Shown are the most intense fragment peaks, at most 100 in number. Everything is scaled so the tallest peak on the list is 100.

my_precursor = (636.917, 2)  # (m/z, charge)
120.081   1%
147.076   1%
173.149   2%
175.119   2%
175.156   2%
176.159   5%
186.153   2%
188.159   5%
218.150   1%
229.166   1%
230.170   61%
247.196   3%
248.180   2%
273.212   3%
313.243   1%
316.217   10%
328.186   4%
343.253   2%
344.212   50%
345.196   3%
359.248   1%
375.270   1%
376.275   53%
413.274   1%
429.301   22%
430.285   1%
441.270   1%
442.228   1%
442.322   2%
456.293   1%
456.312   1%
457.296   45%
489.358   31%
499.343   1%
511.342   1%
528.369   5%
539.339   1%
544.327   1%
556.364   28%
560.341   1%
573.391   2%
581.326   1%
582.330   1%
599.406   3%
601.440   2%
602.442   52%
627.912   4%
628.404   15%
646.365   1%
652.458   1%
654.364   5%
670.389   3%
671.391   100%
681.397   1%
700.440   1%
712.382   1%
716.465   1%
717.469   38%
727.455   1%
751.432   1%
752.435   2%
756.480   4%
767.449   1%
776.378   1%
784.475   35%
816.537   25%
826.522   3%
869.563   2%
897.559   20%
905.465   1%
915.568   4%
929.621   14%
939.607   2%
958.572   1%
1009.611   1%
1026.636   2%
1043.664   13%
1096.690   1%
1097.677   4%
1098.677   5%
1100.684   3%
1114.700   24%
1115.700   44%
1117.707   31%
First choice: [TMT6plex]-NIVDILK[TMT6plex], probability 0.50 or [TMT6plex]-NLVDILK[TMT6plex], probability 0.50
Precursor neutral mass: 1271.819 Da
Peak annotations under the best match: y(1) at 376.275; y(2) at 489.358; y(3) at 602.442; y(4) at 717.469; y(5) at 816.537; y(6) at 929.621; b(1) at 344.212; b(2) at 457.296; b(3) at 556.364; b(4) at 671.391; b(5) at 784.475; b(6) at 897.559; y(1)-NH3 at 359.248; y(4)-NH3 at 700.440; y(6)-H2O^2+ at 456.312; b(3)-NH3 at 539.339; b(4)-NH3 at 654.364; b(5)-NH3 at 767.449; a(1) at 316.217; a(2) at 429.301; a(3) at 528.369; a(5) at 756.480; a(6) at 869.563; parent-H2O^2+ at 627.912; parent-NH3^2+ at 628.404; IVD internal at 328.186; IVDI internal at 441.270; whole tag at 230.170

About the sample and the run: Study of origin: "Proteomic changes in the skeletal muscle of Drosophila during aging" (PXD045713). Taxonomy: Drosophila melanogaster. Sample conditions: run type: fraction series; strain: w1118; material: thorax (skeletal muscle), male; mixed conditions: age 1 week and 8 weeks; fraction: 4. The proteins had been digested by trypsin. MS2 spectra: HCD, acquired on Orbitrap Fusion.